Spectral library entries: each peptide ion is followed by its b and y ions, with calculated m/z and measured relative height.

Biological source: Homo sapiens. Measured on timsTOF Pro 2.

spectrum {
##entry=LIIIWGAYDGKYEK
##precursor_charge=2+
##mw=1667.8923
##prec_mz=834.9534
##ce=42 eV
mz	abundance	Annotation
227.1754	889	b2+
340.2595	999	b3+
1216.5634	561	y10+
1329.6473	870	y11+
1442.7314	496	y12+
1522.7941	393	b13+
}

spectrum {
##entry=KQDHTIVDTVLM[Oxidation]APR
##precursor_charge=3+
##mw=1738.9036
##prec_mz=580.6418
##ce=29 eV
mz	abundance	Annotation
305.6508	999	b5++
343.2088	515	y3+
351.7020	650	y6++
362.1928	593	b6++
411.7271	978	b7++
469.2405	973	b8++
490.2442	557	y4+
519.7643	635	b9++
565.8156	801	y10++
569.2986	697	b10++
603.3283	578	y5+
610.2944	479	b5+
625.8406	567	b11++
702.3967	421	y6+
723.3784	297	b6+
803.4444	245	y7+
822.4468	494	b7+
918.4713	962	y8+
937.4738	468	b8+
1017.5397	291	y9+
1038.5215	416	b9+
1137.5898	151	b10+
}

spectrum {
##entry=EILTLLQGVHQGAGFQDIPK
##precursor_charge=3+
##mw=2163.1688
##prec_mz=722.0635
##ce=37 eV
mz	abundance	Annotation
243.1339	373	b2+
244.1656	612	y2+
356.2180	290	b3+
357.2496	271	y3+
472.2766	612	y4+
570.3497	318	b5+
599.3042	556	y11++
677.3491	546	y13++
741.3784	752	y14++
797.9205	411	y15++
804.4250	919	y7+
854.4625	649	y16++
875.4622	583	y8+
904.9863	999	y17++
932.4836	747	y9+
961.5284	439	y18++
1018.0704	621	y19++
1060.5422	261	y10+
1197.6011	196	y11+
1353.6909	481	y13+
}

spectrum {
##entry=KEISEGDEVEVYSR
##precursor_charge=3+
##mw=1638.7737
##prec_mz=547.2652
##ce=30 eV
mz	abundance	Annotation
258.1448	619	b2+
262.1510	879	y2+
425.2143	795	y3+
458.2609	605	b4+
524.2827	345	y4+
608.2906	577	b11++
635.2833	999	y11++
653.3253	985	y5+
752.3937	633	y6+
759.3519	633	b7+
888.3945	485	b8+
987.4630	591	b9+
}

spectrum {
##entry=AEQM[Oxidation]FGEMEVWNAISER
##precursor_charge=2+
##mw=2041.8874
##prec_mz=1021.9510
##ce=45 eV
mz	abundance	Annotation
304.1616	549	y2+
329.1456	999	b3+
391.1936	746	y3+
680.2708	148	b6+
689.3577	702	y6+
809.3134	170	b7+
875.4370	428	y7+
940.3539	132	b8+
974.5054	340	y8+
1069.3965	834	b9+
1168.4650	395	b10+
1234.5885	489	y10+
1420.6526	648	y12+
1652.7084	203	b14+
}

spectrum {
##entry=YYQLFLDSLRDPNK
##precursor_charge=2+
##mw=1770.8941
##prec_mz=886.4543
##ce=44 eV
mz	abundance	Annotation
358.2085	428	y3+
455.1925	999	b3+
473.2354	664	y4+
629.3365	502	y5+
715.3450	474	b5+
829.4526	414	y7+
944.4796	901	y8+
1057.5636	349	y9+
1204.6321	311	y10+
1299.6732	344	b10+
1414.7002	228	b11+
}

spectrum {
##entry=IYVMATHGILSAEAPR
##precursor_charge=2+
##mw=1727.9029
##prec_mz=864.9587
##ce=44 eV
mz	abundance	Annotation
277.1547	351	b2+
343.2088	458	y3+
376.2231	999	b3+
578.3007	175	b5+
630.3206	503	y6+
679.3484	282	b6+
743.4046	618	y7+
816.4073	324	b7+
856.4887	183	y8+
873.4287	439	b8+
913.5101	492	y9+
1050.5691	454	y10+
1151.6167	324	y11+
1222.6538	278	y12+
1353.6943	225	y13+
1386.7086	42	b13+
1452.7628	259	y14+
1457.7457	541	b14+
}

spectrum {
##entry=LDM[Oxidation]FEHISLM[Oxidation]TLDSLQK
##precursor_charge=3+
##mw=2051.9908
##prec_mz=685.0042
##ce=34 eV
mz	abundance	Annotation
275.1714	689	y2+
376.1537	460	b3+
475.2875	417	y4+
495.2235	999	b8++
523.2221	605	b4+
590.3144	356	y5+
625.2832	774	b10++
632.8445	737	y11++
701.3740	324	y12++
703.3985	427	y6+
789.3236	661	b6+
804.4462	319	y7+
839.4294	835	y14++
902.4077	455	b7+
912.9471	450	y15++
951.4816	361	y8+
970.4606	863	y16++
989.4397	324	b8+
1064.5657	375	y9+
1102.5238	403	b9+
1151.5977	591	y10+
}

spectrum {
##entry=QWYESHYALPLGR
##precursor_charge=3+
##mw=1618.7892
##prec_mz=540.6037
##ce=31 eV
mz	abundance	Annotation
345.2245	508	y3+
442.2773	567	y4+
463.7640	253	y8++
507.2800	412	y9++
555.3613	226	y5+
571.8013	336	y10++
626.3984	999	y6+
653.3329	329	y11++
746.3726	300	y12++
789.4617	732	y7+
831.3420	133	b6+
926.5207	231	y8+
1013.5527	218	y9+
}

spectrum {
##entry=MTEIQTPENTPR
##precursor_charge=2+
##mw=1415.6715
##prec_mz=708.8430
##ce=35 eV
mz	abundance	Annotation
272.1717	399	y2+
362.1380	742	b3+
475.2221	999	b4+
603.2807	410	b5+
616.3049	126	y5+
704.3284	530	b6+
713.3577	917	y6+
814.4053	628	y7+
942.4639	879	y8+
1055.5480	355	y9+
1184.5906	300	y10+
}